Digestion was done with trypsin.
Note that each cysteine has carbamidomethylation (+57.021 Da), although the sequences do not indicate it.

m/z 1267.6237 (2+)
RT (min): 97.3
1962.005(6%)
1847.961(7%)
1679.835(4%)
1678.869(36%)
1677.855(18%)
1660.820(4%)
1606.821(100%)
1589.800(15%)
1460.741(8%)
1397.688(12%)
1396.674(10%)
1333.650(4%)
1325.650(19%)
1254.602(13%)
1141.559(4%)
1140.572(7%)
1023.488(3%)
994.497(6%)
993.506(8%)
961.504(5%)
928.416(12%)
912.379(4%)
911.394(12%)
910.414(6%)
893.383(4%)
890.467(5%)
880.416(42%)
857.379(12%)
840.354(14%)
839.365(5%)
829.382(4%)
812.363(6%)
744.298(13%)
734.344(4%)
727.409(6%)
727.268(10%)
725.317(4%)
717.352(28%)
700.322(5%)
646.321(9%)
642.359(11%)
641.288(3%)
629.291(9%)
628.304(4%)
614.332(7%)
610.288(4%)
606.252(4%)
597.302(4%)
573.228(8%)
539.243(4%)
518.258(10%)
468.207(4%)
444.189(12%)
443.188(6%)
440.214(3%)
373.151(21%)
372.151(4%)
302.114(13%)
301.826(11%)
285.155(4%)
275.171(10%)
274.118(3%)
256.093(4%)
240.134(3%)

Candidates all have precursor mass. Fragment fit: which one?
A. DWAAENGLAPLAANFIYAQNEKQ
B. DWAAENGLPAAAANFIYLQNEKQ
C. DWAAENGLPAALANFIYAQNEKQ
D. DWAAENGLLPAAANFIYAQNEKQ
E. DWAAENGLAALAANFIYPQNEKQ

Choice A, DWAAENGLAPLAANFIYAQNEKQ.

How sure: secure
Annotated peaks:
1606.821 → y14
880.416 → y7
1678.869 → y15 13C
717.352 → y6
373.151 → b3
1325.650 → y11
1677.855 → y15
1589.800 → y14-17
840.354 → b8-17
744.298 → b7
1254.602 → y10
302.114 → b2
1397.688 → y12 13C
444.189 → b4
928.416 → b9
911.394 → b9-17
857.379 → b8
518.258 → y4
727.268 → b7-17
275.171 → y2
1396.674 → y12
629.291 → y5-17
646.321 → y5
993.506 → y8
573.228 → b5
1847.961 → y17
614.332 → int PLAANF
1140.572 → y9
1962.005 → y18
910.414 → b9-18
443.188 → int AQNE
700.322 → y6-17
839.365 → b8-18
372.151 → int QNE
1660.820 → y15-17
285.155 → int NGL
628.304 → y5-18
829.382 → a8
274.118 → a2